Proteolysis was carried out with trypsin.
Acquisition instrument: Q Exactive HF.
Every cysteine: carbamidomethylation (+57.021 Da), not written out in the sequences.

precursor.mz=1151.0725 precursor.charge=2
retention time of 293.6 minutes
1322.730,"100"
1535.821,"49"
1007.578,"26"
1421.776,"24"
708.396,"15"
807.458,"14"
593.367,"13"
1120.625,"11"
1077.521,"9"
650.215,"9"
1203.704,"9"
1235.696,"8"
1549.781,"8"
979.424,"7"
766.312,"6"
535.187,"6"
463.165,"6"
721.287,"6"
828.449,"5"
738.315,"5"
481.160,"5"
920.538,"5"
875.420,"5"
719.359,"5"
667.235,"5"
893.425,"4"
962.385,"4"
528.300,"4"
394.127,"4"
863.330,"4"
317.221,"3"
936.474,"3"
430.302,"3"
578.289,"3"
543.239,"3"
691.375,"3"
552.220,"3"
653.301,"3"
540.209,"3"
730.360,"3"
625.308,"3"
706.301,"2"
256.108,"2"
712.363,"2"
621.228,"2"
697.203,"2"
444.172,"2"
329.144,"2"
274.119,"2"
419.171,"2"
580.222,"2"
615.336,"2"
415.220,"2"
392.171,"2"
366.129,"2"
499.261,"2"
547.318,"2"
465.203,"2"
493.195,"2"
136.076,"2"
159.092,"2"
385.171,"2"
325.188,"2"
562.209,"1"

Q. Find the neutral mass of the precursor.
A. 2300.130 Da, found by subtracting 1.00728 from the m/z and multiplying the difference by 2.

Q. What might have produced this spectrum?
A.
  WSYDDVNVSDLSLVDYIAVK 99%

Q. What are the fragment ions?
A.
- 317.221: y3
- 430.302: y4
- 593.367: y5
- 708.396: y6
- 807.458: y7
- 920.538: y8
- 1007.578: y9
- 1235.696: y11
- 1322.730: y12
- 1421.776: y13
- 1535.821: y14
- 274.119: b2
- 667.235: b5
- 766.312: b6
- 979.424: b8
- 691.375: y6-17
- 256.108: b2-18
- 419.171: b3-18
- 863.330: b7-17
- 962.385: b8-17
- 738.315: a6
- 329.144: int(DVN)
- 366.129: int(SYD)
- 394.127: int(YDD)
- 415.220: int(VSDL)
- 444.172: int(DDVN)
- 481.160: int(SYDD)
- 493.195: int(YDDV)
- 136.076: Y immonium
- 159.092: W immonium

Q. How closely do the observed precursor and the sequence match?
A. Since the calculated m/z is 1151.0679, the error works out to +4.0 ppm.